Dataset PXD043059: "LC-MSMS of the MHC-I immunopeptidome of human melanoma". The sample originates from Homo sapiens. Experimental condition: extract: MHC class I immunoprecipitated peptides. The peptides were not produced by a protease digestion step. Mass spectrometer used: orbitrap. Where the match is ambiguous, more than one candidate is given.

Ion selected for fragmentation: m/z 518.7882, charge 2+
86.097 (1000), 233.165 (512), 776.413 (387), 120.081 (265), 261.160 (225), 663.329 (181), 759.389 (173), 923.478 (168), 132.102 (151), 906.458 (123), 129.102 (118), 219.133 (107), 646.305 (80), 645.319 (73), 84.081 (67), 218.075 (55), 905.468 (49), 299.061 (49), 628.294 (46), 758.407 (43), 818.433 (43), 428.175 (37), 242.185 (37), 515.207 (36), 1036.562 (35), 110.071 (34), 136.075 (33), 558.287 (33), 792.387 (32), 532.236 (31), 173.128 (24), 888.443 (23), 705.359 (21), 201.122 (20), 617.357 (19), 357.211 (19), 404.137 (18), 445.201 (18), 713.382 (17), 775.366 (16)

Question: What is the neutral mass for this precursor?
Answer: Computed: 1035.562 Da. Method: (m/z − 1.00728) × 2.

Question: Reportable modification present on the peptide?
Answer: No, there is none to report.

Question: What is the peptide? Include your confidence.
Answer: IFIKDSNSL
Confidence: 99%

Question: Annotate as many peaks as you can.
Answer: y(1) +L 132.102 | y(2) +S 219.133 | y(6) 663.329 | y(7) +I 776.413 | y(8) +F 923.478 | b(2) +IF 261.160 | b(5) +IKD 617.357 | b(7) +SN 818.433 | b(8) +S 905.468 | y(2)-H2O 201.122 | y(6)-H2O 645.319 | y(6)-NH3 646.305 | y(7)-H2O 758.407 | y(7)-NH3 759.389 | y(8)-NH3 906.458 | b(8)-NH3 888.443 | a(2) 233.165 | precursor 1036.562 | int IK 242.185 | int IKD 357.211 | int DSNS 404.137 | int KDSN 445.201 | imm K-NH3 84.081 | imm L/I 86.097 | imm F 120.081

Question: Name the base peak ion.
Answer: m/z 86.097 is imm L/I: the immonium ion of leucine or isoleucine.

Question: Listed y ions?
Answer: y1, y2, y6, y7 and y8.